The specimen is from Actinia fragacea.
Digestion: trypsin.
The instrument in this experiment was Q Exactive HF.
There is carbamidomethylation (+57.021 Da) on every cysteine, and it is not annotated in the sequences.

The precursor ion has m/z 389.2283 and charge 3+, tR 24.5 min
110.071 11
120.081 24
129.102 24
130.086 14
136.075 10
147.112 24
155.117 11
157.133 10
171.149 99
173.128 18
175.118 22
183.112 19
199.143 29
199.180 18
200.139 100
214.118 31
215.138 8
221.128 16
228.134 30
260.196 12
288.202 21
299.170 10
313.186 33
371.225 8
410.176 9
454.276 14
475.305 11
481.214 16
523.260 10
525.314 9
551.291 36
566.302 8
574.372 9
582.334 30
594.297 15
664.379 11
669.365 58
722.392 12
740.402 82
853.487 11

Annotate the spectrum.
[(110.071, "H immonium"), (129.102, "y1-H2O"), (130.086, "y1-NH3"), (147.112, "y1"), (171.149, "a2"), (199.143, "b2"), (200.139, "int. NI-CO"), (214.118, "int. VN"), (228.134, "int. NI"), (260.196, "y2"), (299.170, "int. NIA"), (313.186, "b3"), (454.276, "y4"), (525.314, "y5"), (582.334, "y6"), (669.365, "y7"), (722.392, "y8-H2O"), (740.402, "y8"), (853.487, "y9")]

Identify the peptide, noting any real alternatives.
1) VVNIASGAGHLK - high

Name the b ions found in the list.
b2 and b3.

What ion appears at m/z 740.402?
For m/z 740.402, the assignment is y8: the last 8 residues (ASGAGHLK), charge 1+.

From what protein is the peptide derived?
carbonyl reductase (NADPH) (LOC116298141, A0A6P8I3G2, Actinia tenebrosa), residues 133 to 144.

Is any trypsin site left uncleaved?
None.